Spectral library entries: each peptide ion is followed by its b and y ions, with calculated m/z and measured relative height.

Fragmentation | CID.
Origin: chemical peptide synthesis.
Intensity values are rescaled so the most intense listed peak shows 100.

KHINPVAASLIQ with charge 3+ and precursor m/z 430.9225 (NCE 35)
ion at 147.0764, 19 "y1"; ion at 190.1263, 1 "b3 2+"; ion at 247.1477, 1 "b4 2+";
ion at 260.1605, 4 "y2"; ion at 266.1612, 1 "b2"; ion at 295.6741, 1 "b5 2+";
ion at 345.2083, 7 "b6 2+"; ion at 373.2445, 2 "y3"; ion at 379.2452, 1 "b3";
ion at 380.7269, 2 "b7 2+"; ion at 416.2454, 8 "b8 2+"; ion at 459.7614, 2 "b9 2+";
ion at 460.2766, 2 "y4"; ion at 493.2881, 1 "b4"; ion at 516.3035, 19 "b10 2+";
ion at 531.3137, 2 "y5"; ion at 572.8455, 100 "b11 2+"; ion at 581.8326, 3 "y11 2+";
ion at 590.3409, 1 "b5"; ion at 602.3508, 5 "y6"; ion at 689.4093, 1 "b6";
ion at 701.4192, 1 "y7"; ion at 760.4464, 1 "b7"; ion at 798.4720, 1 "y8";
ion at 831.4835, 1 "b8"; ion at 918.5156, 1 "b9"; ion at 1031.5996, 3 "b10"

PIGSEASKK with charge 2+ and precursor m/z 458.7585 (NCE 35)
ion at 147.1128, 3 "y1"; ion at 211.1441, 13 "b2"; ion at 217.1421, 1 "y4 2+";
ion at 268.1656, 3 "b3"; ion at 275.2078, 1 "y2"; ion at 325.1794, 1 "y6 2+";
ion at 353.6901, 2 "y7 2+"; ion at 355.1976, 2 "b4"; ion at 362.2398, 2 "y3";
ion at 385.7058, 2 "b8 2+"; ion at 410.2322, 7 "y8 2+"; ion at 433.2769, 8 "y4";
ion at 484.2402, 2 "b5"; ion at 555.2773, 3 "b6"; ion at 562.3195, 4 "y5";
ion at 642.3093, 2 "b7"; ion at 649.3515, 4 "y6"; ion at 706.3730, 100 "y7";
ion at 770.4043, 12 "b8"; ion at 819.4570, 11 "y8"

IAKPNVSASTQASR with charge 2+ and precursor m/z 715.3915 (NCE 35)
ion at 262.1510, 1 "y2"; ion at 313.2234, 2 "b3"; ion at 333.1881, 1 "y3";
ion at 404.2014, 1 "y8 2+"; ion at 410.2762, 1 "b4"; ion at 461.2467, 1 "y4";
ion at 485.2718, 1 "b10 2+"; ion at 510.7571, 1 "y10 2+"; ion at 524.3191, 1 "b5";
ion at 549.3011, 1 "b11 2+"; ion at 559.2834, 5 "y11 2+"; ion at 562.2944, 1 "y5";
ion at 623.3309, 44 "y12 2+"; ion at 623.3875, 44 "b6"; ion at 649.3264, 5 "y6";
ion at 658.8495, 7 "y13 2+"; ion at 710.4196, 1 "b7"; ion at 720.3635, 1 "y7";
ion at 781.4567, 2 "b8"; ion at 807.3955, 20 "y8"; ion at 868.4887, 1 "b9";
ion at 906.4639, 4 "y9"; ion at 969.5364, 1 "b10"; ion at 1020.5068, 3 "y10";
ion at 1097.5950, 1 "b11"; ion at 1117.5596, 100 "y11"; ion at 1168.6321, 1 "b12";
ion at 1245.6545, 1 "y12"; ion at 1255.6641, 1 "b13"; ion at 1316.6917, 1 "y13"

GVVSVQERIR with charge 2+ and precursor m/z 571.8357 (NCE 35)
ion at 175.1190, 18 "y1"; ion at 256.1656, 12 "b3"; ion at 288.2030, 20 "y2";
ion at 343.1976, 10 "b4"; ion at 351.2063, 2 "y5 2+"; ion at 400.7405, 8 "y6 2+";
ion at 428.2378, 3 "b8 2+"; ion at 442.2660, 6 "b5"; ion at 444.2565, 100 "y7 2+";
ion at 444.3041, 100 "y3"; ion at 484.7798, 6 "b9 2+"; ion at 493.7907, 31 "y8 2+";
ion at 543.3250, 13 "y9 2+"; ion at 699.3672, 11 "b7"; ion at 701.4053, 16 "y5";
ion at 800.4737, 7 "y6"; ion at 855.4683, 31 "b8"; ion at 887.5057, 13 "y7";
ion at 968.5524, 45 "b9"; ion at 986.5742, 14 "y8"

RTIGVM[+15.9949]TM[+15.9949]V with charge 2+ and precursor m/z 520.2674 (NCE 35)
ion at 258.1561, 12 "b2"; ion at 264.1686, 1 "b5 2+"; ion at 265.1216, 20 "y2";
ion at 337.6863, 2 "b6 2+"; ion at 366.1693, 40 "y3"; ion at 371.2401, 31 "b3";
ion at 388.2102, 14 "b7 2+"; ion at 428.2616, 8 "b4"; ion at 461.7279, 80 "b8 2+";
ion at 513.2047, 55 "y4"; ion at 527.3300, 100 "b5"; ion at 612.2731, 3 "y5";
ion at 669.2946, 17 "y6"; ion at 674.3654, 53 "b6"; ion at 775.4131, 28 "b7";
ion at 782.3787, 11 "y7"; ion at 883.4263, 1 "y8"; ion at 922.4485, 10 "b8"

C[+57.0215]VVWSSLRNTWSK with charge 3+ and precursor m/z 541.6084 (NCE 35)
ion at 147.1128, 1 "y1"; ion at 210.6157, 1 "y3 2+"; ion at 234.1448, 2 "y2";
ion at 260.1064, 13 "b2"; ion at 261.1396, 2 "y4 2+"; ion at 359.1747, 6 "b3";
ion at 396.2116, 1 "y6 2+"; ion at 420.2242, 1 "y3"; ion at 452.7536, 1 "y7 2+";
ion at 494.7553, 1 "b8 2+"; ion at 496.2696, 4 "y8 2+"; ion at 521.2719, 1 "y4";
ion at 539.7856, 1 "y9 2+"; ion at 545.2541, 1 "b4"; ion at 551.7767, 1 "b9 2+";
ion at 602.3006, 1 "b10 2+"; ion at 632.8253, 33 "y10 2+"; ion at 635.3148, 1 "y5";
ion at 682.3595, 100 "y11 2+"; ion at 695.3403, 1 "b11 2+"; ion at 719.3181, 1 "b6";
ion at 731.8937, 5 "y12 2+"; ion at 738.8563, 1 "b12 2+"; ion at 791.4158, 1 "y6";
ion at 832.4022, 1 "b7"; ion at 904.4999, 1 "y7"; ion at 991.5320, 1 "y8";
ion at 1078.5640, 1 "y9"; ion at 1203.5939, 1 "b10"; ion at 1264.6433, 1 "y10"

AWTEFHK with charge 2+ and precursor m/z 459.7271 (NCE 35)
ion at 147.1128, 3 "y1"; ion at 258.1237, 35 "b2"; ion at 284.1717, 2 "y2";
ion at 331.1689, 2 "y5 2+"; ion at 359.1714, 3 "b3"; ion at 386.6743, 1 "b6 2+";
ion at 424.2085, 18 "y6 2+"; ion at 431.2401, 8 "y3"; ion at 488.2140, 1 "b4";
ion at 560.2827, 10 "y4"; ion at 635.2824, 1 "b5"; ion at 661.3304, 100 "y5";
ion at 772.3413, 11 "b6"; ion at 847.4097, 1 "y6"

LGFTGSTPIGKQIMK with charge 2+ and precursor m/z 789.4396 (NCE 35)
ion at 278.1533, 9 "y2"; ion at 318.1812, 2 "b3"; ion at 391.2374, 7 "y3";
ion at 419.2289, 3 "b4"; ion at 457.7782, 4 "y8 2+"; ion at 476.2504, 6 "b5";
ion at 508.3021, 4 "y9 2+"; ion at 519.2960, 11 "y4"; ion at 530.2953, 3 "b11 2+";
ion at 551.8181, 3 "y10 2+"; ion at 563.2824, 6 "b6"; ion at 580.3288, 13 "y11 2+";
ion at 594.3246, 6 "b12 2+"; ion at 630.8527, 38 "y12 2+"; ion at 647.3909, 11 "y5";
ion at 650.8666, 12 "b13 2+"; ion at 664.3301, 5 "b7"; ion at 704.3868, 55 "y13 2+";
ion at 704.4124, 55 "y6"; ion at 716.3868, 8 "b14 2+"; ion at 732.8976, 30 "y14 2+";
ion at 761.3828, 10 "b8"; ion at 817.4964, 4 "y7"; ion at 874.4669, 6 "b9";
ion at 914.5492, 100 "y8"; ion at 931.4883, 2 "b10"; ion at 1015.5969, 22 "y9";
ion at 1059.5834, 7 "b11"; ion at 1102.6289, 24 "y10"; ion at 1159.6504, 27 "y11";
ion at 1187.6418, 10 "b12"; ion at 1260.6980, 8 "y12"; ion at 1300.7260, 19 "b13";
ion at 1407.7665, 1 "y13"; ion at 1431.7665, 14 "b14"

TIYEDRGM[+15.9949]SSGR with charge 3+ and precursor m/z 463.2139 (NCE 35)
ion at 136.0730, 1 "Imm-Y"; ion at 175.1190, 2 "y1"; ion at 215.1390, 7 "b2";
ion at 232.1404, 1 "y2"; ion at 277.1236, 1 "y5 2+"; ion at 305.6343, 1 "y6 2+";
ion at 319.1725, 1 "y3"; ion at 378.2024, 1 "b3"; ion at 383.6849, 1 "y7 2+";
ion at 389.6901, 1 "b6 2+"; ion at 406.2045, 1 "y4"; ion at 418.2009, 1 "b7 2+";
ion at 441.1983, 8 "y8 2+"; ion at 491.7186, 1 "b8 2+"; ion at 505.7196, 4 "y9 2+";
ion at 507.2449, 1 "b4"; ion at 535.2346, 1 "b9 2+"; ion at 553.2399, 1 "y5";
ion at 578.7506, 1 "b10 2+"; ion at 587.2513, 100 "y10 2+"; ion at 607.2614, 2 "b11 2+";
ion at 610.2614, 1 "y6"; ion at 622.2719, 1 "b5"; ion at 643.7933, 1 "y11 2+";
ion at 778.3730, 1 "b6"; ion at 881.3894, 1 "y8"; ion at 982.4299, 1 "b8";
ion at 1173.4954, 1 "y10"

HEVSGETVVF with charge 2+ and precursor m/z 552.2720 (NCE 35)
ion at 166.0863, 3 "y1"; ion at 265.1547, 10 "y2"; ion at 267.1088, 1 "b2";
ion at 320.1403, 1 "b6 2+"; ion at 364.2231, 1 "y3"; ion at 366.1772, 1 "b3";
ion at 420.1983, 17 "b8 2+"; ion at 453.2092, 1 "b4"; ion at 465.2708, 1 "y4";
ion at 469.7325, 100 "b9 2+"; ion at 510.2307, 1 "b5"; ion at 594.3134, 1 "y5";
ion at 639.2733, 2 "b6"; ion at 651.3348, 1 "y6"; ion at 738.3668, 1 "y7";
ion at 740.3210, 1 "b7"; ion at 837.4352, 1 "y8"; ion at 839.3893, 21 "b8";
ion at 938.4578, 10 "b9"

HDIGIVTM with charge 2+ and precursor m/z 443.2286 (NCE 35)
ion at 150.0583, 19 "y1"; ion at 212.1030, 1 "b4 2+"; ion at 251.1060, 67 "y2";
ion at 253.0931, 1 "b2"; ion at 318.1792, 1 "b6 2+"; ion at 350.1744, 29 "y3";
ion at 366.1772, 1 "b3"; ion at 368.7030, 35 "b7 2+"; ion at 423.1987, 1 "b4";
ion at 463.2585, 1 "y4"; ion at 520.2800, 1 "y5"; ion at 536.2827, 47 "b5";
ion at 633.3640, 1 "y6"; ion at 635.3511, 100 "b6"; ion at 736.3988, 60 "b7";
ion at 748.3909, 1 "y7"